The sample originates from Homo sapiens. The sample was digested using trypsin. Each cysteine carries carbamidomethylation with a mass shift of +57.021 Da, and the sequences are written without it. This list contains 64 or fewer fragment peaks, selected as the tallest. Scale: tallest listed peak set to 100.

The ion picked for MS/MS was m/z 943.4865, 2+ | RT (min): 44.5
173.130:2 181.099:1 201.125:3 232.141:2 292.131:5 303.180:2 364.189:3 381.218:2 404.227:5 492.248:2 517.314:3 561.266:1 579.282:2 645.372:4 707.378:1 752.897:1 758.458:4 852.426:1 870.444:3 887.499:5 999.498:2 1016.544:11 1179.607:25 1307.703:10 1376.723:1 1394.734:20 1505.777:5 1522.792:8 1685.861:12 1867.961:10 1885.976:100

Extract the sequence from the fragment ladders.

Precursor at m/z 943.4865 and 2+, hence neutral mass 1884.958 Da.

Starting from water plus a proton (19.018), the y series reads from the C-terminus:
y2 232.141: +213.123 = a gap (could be G + R, or N + V, in either order)
y3 303.180: +71.039 = A
y4 404.227: +101.047 = T
y5 517.314: +113.087 = L/I
y6 645.372: +128.058 = Q
y7 758.458: +113.086 = L/I
y8 887.499: +129.041 = E
y9 1016.544: +129.045 = E
y10 1179.607: +163.063 = Y
y11 1307.703: +128.096 = K
y12 1394.734: +87.031 = S
y13 1522.792: +128.058 = Q
y14 1685.861: +163.069 = Y
Interval from the last y ion to the full peptide (MH+): 200.10 = a gap (could be L/I + S, or T + V, in either order)

b ions read from the N-terminal end; the starting point is a proton (1.007):
b2 201.125: +200.118 = a gap (could be L/I + S, or T + V, in either order)
b3 364.189: +163.064 = Y
b4 492.248: +128.059 = Q
b5 579.282: +87.034 = S
b6 707.378: +128.096 = K
b7 870.444: +163.066 = Y

Result: [gap 200.118]YQSKYEELQLTA[gap 213.123], incomplete where a mass is shown. L = Leu or Ile.

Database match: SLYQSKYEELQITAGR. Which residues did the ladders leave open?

200.118 = SL (calculated 200.116)
213.123 = GR (calculated 213.123)
Calculated mass 1884.958 Da; observed 1884.958 Da.

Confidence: 99%
Assigned peaks: [(173.13, "a2"), (201.13, "b2"), (232.14, "y2"), (292.13, "internal YQ"), (303.18, "y3"), (364.19, "b3"), (404.23, "y4"), (492.25, "b4"), (517.31, "y5"), (561.27, "b5-H2O"), (579.28, "b5"), (645.37, "y6"), (707.38, "b6"), (752.90, "y13-H2O(2+)"), (758.46, "y7"), (852.43, "b7-H2O"), (870.44, "b7"), (887.50, "y8"), (1016.54, "y9"), (1179.61, "y10"), (1307.70, "y11"), (1376.72, "y12-H2O"), (1394.73, "y12"), (1505.78, "y13-NH3"), (1522.79, "y13"), (1685.86, "y14"), (1885.98, "precursor")]